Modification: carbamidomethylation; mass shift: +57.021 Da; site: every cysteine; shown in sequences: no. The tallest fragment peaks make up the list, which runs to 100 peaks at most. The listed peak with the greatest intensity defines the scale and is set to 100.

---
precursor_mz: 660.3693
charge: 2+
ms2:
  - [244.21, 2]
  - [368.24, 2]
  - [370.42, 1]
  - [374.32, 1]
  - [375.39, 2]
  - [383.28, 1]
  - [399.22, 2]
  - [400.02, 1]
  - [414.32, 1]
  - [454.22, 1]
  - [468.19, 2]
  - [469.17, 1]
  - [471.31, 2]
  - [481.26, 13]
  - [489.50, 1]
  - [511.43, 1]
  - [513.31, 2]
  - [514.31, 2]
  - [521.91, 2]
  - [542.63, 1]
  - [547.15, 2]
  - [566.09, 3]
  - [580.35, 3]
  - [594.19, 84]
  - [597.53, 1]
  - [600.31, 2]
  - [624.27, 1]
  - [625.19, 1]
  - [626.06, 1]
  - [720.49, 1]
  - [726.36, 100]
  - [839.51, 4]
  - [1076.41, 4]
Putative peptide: (-17.03)-QQQLIPSAQVPK
Probability correct: 0.99
Explained intensity: 81%
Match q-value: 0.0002
Protein match: DNA mismatch repair protein MutL (mutL, P49850)
Position in protein: 327-338
Taxon: Bacillus subtilis
Measured neutral mass: 1318.724 Da
Stretches of unproven order: Q1-L4, P6-A8, Q9-V10, P11-K12
Peak annotations: 244.21 -> y2+, 471.31 -> y4+, 481.26 -> b4+, 594.19 -> b5+, 726.36 -> y7+, 839.51 -> y8+

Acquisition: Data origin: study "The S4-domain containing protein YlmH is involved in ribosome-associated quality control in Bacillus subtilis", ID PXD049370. Source organism: Bacillus subtilis subsp. subtilis str. 168. The sample: strain: 168; material: cells; medium: LB; extract: anti-FLAG affinity pull-down, in-gel tryptic digest. The proteins underwent trypsin digestion. Measurements were performed with Q Exactive Plus as the instrument. The fragment scans are low resolution (about ±0.5 m/z).